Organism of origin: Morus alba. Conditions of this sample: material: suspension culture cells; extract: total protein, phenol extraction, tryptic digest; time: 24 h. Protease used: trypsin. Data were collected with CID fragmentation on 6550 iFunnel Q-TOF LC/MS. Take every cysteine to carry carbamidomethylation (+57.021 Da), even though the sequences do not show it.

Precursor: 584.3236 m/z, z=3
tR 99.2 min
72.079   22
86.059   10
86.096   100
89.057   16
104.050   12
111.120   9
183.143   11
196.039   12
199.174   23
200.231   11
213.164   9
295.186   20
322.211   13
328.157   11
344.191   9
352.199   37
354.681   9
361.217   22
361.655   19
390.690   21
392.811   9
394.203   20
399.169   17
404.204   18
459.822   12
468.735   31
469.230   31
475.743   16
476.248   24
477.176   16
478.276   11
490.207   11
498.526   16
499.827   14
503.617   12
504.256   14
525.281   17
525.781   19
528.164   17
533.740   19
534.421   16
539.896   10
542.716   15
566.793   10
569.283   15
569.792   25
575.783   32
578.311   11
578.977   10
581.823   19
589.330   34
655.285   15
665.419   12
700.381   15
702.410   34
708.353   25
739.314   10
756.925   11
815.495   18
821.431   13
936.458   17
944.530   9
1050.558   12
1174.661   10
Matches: {"THIPQMVELLIDSVR": "99%"}
Modified residues: none; Chemical formula: C77H131N21O23S; Precursor mass error: +2.4 ppm; Source protein: Complex III subunit II (L484_026297, W9RH22); Observed mass: 1749.949 Da; Order not shown by the fragments: T1-H2, P4-Q5, S13-R15
Fragment matches:
72.079 → immonium V
86.096 → immonium L/I
344.191 → y3-NH3
352.199 → b3
354.681 → b6 2+
361.217 → y3
468.735 → b8 2+
476.248 → y4
525.281 → b9 2+
525.781 → b9 2+ iso1
578.311 → prec-H2O 3+
581.823 → b10 2+
589.330 → y5
700.381 → y12 2+
702.410 → y6
708.353 → b6
756.925 → y13 2+
815.495 → y7
936.458 → b8
944.530 → y8
1174.661 → y10